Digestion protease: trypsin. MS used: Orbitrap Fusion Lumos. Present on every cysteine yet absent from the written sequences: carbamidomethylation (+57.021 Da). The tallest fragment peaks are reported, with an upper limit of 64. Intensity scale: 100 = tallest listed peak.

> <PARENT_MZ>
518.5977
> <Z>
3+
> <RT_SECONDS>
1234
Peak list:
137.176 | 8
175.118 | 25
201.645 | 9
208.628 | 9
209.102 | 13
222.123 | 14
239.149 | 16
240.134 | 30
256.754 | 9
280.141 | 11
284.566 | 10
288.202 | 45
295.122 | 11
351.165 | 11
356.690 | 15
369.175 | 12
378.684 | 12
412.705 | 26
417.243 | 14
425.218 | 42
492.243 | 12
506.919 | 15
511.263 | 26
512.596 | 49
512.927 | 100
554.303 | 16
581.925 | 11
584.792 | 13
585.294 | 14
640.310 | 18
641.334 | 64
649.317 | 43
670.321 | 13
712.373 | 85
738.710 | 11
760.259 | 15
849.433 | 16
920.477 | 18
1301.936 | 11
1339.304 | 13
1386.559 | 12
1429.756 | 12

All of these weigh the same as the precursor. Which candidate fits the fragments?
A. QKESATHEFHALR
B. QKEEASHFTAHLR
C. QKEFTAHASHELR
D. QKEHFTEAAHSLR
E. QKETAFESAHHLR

C

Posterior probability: 0.99
Interpreted peaks: y1 = 175.118, internal AH = 209.102, b2-H2O = 239.149, b2-NH3 = 240.134, internal AHA = 280.141, y2 = 288.202, y6++ = 356.690, b3-NH3 = 369.175, b7-H2O++ = 412.705, y3 = 417.243, y7++ = 425.218, y9++ = 511.263, parent-H2O+++ = 512.596, parent-NH3+++ = 512.927, y4 = 554.303, y10++ = 584.792, y10++ M+1 = 585.294, y11-H2O++ = 640.310, y5 = 641.334, y11++ = 649.317, y6 = 712.373, y7 = 849.433, y8 = 920.477